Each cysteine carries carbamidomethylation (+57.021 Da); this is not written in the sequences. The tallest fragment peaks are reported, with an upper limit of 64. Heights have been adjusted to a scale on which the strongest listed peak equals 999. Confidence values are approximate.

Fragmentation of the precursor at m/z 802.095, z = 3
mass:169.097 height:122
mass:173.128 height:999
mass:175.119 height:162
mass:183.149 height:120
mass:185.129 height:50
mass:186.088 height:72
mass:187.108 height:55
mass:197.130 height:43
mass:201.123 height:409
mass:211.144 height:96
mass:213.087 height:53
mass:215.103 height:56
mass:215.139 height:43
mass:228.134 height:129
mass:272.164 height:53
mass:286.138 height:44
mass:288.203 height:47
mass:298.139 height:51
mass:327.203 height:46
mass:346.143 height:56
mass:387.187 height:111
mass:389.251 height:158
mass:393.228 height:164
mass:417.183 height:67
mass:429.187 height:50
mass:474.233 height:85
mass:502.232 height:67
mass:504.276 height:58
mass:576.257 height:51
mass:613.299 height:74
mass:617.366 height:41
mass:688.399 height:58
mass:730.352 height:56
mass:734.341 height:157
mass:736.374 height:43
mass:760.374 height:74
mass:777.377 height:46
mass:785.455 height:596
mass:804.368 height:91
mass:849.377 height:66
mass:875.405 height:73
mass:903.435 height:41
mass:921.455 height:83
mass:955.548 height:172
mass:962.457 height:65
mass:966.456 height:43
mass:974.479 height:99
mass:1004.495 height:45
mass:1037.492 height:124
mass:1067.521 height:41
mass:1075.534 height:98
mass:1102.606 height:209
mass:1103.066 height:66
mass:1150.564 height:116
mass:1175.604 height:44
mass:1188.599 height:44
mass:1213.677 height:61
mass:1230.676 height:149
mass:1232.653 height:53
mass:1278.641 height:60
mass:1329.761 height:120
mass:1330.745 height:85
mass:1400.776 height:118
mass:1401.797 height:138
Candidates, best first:
* TVADIFGYHAVQFGLPAIDTLR | high
Modifications: none | Chemical formula: C112H170N28O31 | Monoisotopic mass: 2403.2587 Da | Backbone bonds with an ion: 15 of 21 | Protein: Methyltransferase-like protein (Rmet_2207, Q1LL90) | Protein's organism: Cupriavidus metallidurans | Measured neutral mass: 2403.263 Da
Marked peaks:
175.12: y1
288.20: y2
389.25: y3
504.28: y4
617.37: y5
688.40: y6
785.46: y7
393.23: y7²⁺
955.55: y9
1102.61: y10
1230.68: y11
1329.76: y12
1400.78: y13
201.12: b2
272.16: b3
387.19: b4
1004.50: b9
1075.53: b10
1213.68: y11-NH3
173.13: a2
169.10: PA internal
183.15: LP-CO internal
185.13: AI internal
197.13: TL-H2O internal
211.14: LP internal
215.14: TL internal
228.13: VQ internal
286.14: VAD internal
429.19: GYHA internal

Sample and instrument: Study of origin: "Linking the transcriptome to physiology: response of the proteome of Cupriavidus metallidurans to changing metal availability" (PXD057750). Organism(s): Cupriavidus metallidurans CH34. Sample conditions: medium: Tris-buffered mineral salt medium with sodium gluconate. Digestion protease: trypsin. Fragmentation by HCD; spectra measured on Orbitrap Exploris 480.